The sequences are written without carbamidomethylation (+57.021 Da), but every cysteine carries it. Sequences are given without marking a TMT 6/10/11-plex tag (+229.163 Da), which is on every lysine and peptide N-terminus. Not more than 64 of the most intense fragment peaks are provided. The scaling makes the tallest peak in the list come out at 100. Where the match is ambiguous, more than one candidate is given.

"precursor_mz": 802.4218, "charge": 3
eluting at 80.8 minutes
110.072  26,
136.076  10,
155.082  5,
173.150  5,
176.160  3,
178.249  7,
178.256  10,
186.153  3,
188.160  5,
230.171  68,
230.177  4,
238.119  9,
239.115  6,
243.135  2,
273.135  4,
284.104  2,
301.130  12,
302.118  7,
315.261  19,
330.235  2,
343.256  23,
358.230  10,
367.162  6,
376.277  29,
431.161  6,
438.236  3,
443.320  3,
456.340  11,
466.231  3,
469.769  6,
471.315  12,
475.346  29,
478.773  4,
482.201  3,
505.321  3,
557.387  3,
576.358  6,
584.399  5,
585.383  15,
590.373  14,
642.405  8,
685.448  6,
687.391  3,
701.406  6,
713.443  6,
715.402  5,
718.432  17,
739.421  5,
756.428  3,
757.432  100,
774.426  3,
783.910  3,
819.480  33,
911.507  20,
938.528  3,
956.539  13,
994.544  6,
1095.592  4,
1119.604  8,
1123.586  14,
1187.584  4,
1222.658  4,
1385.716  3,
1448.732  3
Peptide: ILEGDPGM[+15.9949]EVYHTQDVK
Estimated probability: 99%
Modified residues: oxidation on M8; Calculated mass: 2404.2350 Da; Mass error: +3.6 ppm; Share of listed intensity explained: 80%; Backbone bonds with an ion: 14 of 16; Neutral mass: 2404.244 Da; Residues the ladder does not order: P6-G7, M8-E9
Annotation: 376.277 (y1), 475.346 (y2), 590.373 (y3), 718.432 (y4), 819.480 (y5), 956.539 (y6), 478.773 (y6^2), 1119.604 (y7), 343.256 (b1), 456.340 (b2), 585.383 (b3), 642.405 (b4), 757.432 (b5), 911.507 (b7), 1187.584 (b9), 701.406 (y4-NH3), 938.528 (y6-H2O), 469.769 (y6-H2O^2), 739.421 (b5-H2O), 994.544 (b8-CH4SO), 1123.586 (b9-CH4SO), 1222.658 (b10-CH4SO), 1385.716 (b11-CH4SO), 315.261 (a1), 557.387 (a3), 155.082 (int PG), 239.115 (int HT), 243.135 (int LE), 273.135 (int YH-CO), 301.130 (int YH), 302.118 (int PGM[+15.9949]), 431.161 (int PGM[+15.9949]E), 482.201 (int HTQD), 110.072 (Imm-H), 136.076 (Imm-Y), 230.171 (whole tag)

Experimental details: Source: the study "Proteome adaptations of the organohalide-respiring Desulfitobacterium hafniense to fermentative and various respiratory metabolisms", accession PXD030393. The sample material stems from Desulfitobacterium hafniense DCB-2. Conditions of this sample: strain: DCB-2; material: cells; extract: OFF-Gel peptide fraction; fraction: 01. Proteolysis was carried out with trypsin. The peptide ions were fragmented by HCD; the mass spectrometer was Orbitrap Fusion Lumos.